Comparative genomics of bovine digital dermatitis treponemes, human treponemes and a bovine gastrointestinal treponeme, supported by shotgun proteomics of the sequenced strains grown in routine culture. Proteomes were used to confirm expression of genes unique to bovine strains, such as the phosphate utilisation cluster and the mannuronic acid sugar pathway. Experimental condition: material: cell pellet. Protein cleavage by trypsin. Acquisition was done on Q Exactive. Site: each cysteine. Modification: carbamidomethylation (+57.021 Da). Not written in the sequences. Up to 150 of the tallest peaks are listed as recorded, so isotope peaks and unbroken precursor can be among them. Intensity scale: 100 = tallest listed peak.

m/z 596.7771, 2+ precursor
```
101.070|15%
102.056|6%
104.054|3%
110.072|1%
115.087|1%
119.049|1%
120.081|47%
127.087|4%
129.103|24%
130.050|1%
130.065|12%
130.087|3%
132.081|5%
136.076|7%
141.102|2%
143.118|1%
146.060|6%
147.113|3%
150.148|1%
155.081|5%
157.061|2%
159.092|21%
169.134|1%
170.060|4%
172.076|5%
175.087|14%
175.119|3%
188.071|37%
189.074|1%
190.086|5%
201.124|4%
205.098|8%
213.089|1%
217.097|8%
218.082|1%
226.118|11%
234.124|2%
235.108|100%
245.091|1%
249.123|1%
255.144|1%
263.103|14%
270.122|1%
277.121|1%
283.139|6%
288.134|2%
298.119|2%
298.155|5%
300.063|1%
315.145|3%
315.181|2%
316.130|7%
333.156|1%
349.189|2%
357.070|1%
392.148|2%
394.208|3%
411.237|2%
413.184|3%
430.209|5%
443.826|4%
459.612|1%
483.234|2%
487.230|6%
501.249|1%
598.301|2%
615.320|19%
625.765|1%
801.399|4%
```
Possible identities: {"DFEWKGPQW": 0.99}
Modified residues: none; Elemental formula: C58H73N13O15; Monoisotopic mass: 1191.5349 Da; Mass error: +4.0 ppm; Matched intensity: 61%; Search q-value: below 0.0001; Source protein: 34 kDa membrane antigen (HMPREF9195_02240, A0AA87NND5); Location: 199-207; Observed mass: 1191.540 Da; Residues whose order the peaks leave open: D1-F2
Fragment matches: y(1) = 205.098, y(2) = 333.156, y(3) = 430.209, y(4) = 487.230, y(5) = 615.320, y(6) = 801.399, b(2) = 263.103, b(3) = 392.148, y(2)-H2O = 315.145, y(2)-NH3 = 316.130, y(3)-NH3 = 413.184, b(2)-H2O = 245.091, a(2) = 235.108, GP-CO internal = 127.087, GP internal = 155.081, PQ internal = 226.118, FE-CO internal = 249.123, FE internal = 277.121, GPQ internal = 283.139, WK internal = 315.181, KGPQ internal = 411.237, EWKG internal = 501.249, imm. Q = 101.070, imm. E = 102.056, imm. F = 120.081, imm. W = 159.092